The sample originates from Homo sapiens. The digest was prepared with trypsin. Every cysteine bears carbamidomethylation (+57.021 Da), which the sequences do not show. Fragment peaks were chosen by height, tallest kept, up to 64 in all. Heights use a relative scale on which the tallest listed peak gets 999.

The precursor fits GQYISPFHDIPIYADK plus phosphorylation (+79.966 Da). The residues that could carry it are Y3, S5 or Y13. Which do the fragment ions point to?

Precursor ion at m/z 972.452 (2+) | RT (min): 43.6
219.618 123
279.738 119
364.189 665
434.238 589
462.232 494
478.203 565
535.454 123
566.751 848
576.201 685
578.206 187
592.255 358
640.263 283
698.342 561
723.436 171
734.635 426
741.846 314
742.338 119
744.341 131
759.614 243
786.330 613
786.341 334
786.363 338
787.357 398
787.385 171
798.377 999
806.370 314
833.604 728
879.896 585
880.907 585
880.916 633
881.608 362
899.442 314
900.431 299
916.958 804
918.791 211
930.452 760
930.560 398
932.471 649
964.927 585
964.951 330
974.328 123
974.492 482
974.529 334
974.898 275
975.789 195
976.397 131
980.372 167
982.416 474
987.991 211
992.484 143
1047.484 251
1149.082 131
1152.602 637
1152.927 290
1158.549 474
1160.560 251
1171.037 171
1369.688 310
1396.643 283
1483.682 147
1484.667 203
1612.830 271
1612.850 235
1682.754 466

The modification is placed on Y13, which gives GQYISPFHDIPIY[Phospho]ADK. Modification at Y13 explains y4+ at 576.201, b8+ at 930.452 and b10+ at 1158.549; modification at S5 does not. y4+ at 576.201, y13++ at 798.377 and b8+ at 930.452 can be explained by Y13 but not by Y3.

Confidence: almost certain
Ion assignments: y4+ 576.201, y6+ 786.341, y7+ 899.442, y12++ 741.846, y13++ 798.377, y14++ 879.896, b4+ 462.232, b8+ 930.452, b10+ 1158.549, b13++ 806.370, b14+ 1682.754, a4+ 434.238